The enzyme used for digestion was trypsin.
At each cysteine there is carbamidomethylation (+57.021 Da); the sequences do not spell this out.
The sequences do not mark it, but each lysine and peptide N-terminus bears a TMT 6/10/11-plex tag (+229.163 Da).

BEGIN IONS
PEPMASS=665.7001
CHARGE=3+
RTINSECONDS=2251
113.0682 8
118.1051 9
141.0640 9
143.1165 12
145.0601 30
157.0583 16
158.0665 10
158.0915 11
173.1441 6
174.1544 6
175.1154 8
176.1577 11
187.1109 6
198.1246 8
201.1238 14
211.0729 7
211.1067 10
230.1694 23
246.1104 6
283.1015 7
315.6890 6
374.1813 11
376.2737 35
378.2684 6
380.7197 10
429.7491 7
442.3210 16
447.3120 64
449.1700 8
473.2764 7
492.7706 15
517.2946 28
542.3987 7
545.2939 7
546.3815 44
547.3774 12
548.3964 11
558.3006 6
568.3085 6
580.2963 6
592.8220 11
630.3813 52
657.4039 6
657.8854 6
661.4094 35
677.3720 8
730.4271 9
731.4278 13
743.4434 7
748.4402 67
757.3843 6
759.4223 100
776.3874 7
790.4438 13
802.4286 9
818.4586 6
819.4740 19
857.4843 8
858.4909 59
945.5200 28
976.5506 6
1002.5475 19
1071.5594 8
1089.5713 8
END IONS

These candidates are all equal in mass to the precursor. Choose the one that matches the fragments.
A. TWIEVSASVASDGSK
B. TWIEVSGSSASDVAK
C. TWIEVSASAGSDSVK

(B)
Totals of matched b and y ions: 6 for A, 13 for B and 6 for C.

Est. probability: 0.99
Identified fragments: 145.06 internal SG, 230.17 intact tag, 246.11 internal SSA, 376.27 y1, 447.31 y2, 517.29 b2, 546.38 y3, 630.38 b3, 661.41 y4, 730.43 y5-H2O, 731.43 a4, 748.44 y5, 759.42 b4, 819.47 y6, 858.49 b5, 945.52 b6, 1002.55 b7, 1071.56 b8-H2O, 1089.57 b8